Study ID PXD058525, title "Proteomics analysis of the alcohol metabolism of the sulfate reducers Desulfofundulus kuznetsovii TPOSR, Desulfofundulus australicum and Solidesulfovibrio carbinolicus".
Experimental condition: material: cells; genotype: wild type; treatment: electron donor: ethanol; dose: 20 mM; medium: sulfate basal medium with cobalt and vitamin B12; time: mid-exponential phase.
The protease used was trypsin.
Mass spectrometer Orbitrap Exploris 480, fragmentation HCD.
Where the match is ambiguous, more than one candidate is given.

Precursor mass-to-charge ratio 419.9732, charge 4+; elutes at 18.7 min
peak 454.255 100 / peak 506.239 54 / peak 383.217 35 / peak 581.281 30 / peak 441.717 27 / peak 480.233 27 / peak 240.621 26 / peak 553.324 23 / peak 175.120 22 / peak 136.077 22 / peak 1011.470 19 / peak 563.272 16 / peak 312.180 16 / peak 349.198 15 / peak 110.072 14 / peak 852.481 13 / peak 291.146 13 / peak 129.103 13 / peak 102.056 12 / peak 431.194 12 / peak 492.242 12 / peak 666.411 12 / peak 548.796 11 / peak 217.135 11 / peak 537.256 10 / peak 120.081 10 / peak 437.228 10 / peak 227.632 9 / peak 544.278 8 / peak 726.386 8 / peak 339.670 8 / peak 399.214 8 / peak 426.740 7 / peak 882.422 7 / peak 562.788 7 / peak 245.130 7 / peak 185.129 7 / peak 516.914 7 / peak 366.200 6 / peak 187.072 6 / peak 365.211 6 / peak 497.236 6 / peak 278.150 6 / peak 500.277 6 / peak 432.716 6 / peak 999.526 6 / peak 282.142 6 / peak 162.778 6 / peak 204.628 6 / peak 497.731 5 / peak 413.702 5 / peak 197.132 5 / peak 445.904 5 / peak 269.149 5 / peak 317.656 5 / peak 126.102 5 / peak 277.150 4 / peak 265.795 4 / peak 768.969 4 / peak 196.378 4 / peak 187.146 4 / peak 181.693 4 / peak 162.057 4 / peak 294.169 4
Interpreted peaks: imm E at 102.06; imm H at 110.07; imm F at 120.08; y_1 at 175.12; GE internal at 187.07; PF-CO internal at 217.14; y_4++ at 227.63; b_4++ at 240.62; PF internal at 245.13; b_5-H2O++ at 282.14; b_5++ at 291.15; y_2-H2O at 294.17; y_2 at 312.18; b_6++ at 339.67; b_3 at 365.21; y_10+++ at 366.20; y_3 at 383.22; y_8++ at 426.74; PFGE internal at 431.19; b_8-H2O++ at 432.72; y_4-NH3 at 437.23; b_8++ at 441.72; y_4 at 454.26; b_4 at 480.23; b_9-H2O++ at 497.24; b_9-NH3++ at 497.73; y_9++ at 500.28; b_9++ at 506.24; PFGEL internal at 544.28; y_10++ at 548.80; y_5 at 553.32; b_10++ at 562.79; b_5-H2O at 563.27; b_5 at 581.28; y_6 at 666.41; y_8 at 852.48; b_8 at 882.42; y_9 at 999.53; b_9 at 1011.47
Top candidate: ARHDTPFGELVAAHR (confidence 0.99)
Modified residues: none; Calculated monoisotopic mass: 1675.8543 Da; Matched intensity: 78%; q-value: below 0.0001; Observed mass: 1675.864 Da; Residues whose order the peaks leave open: A1-H3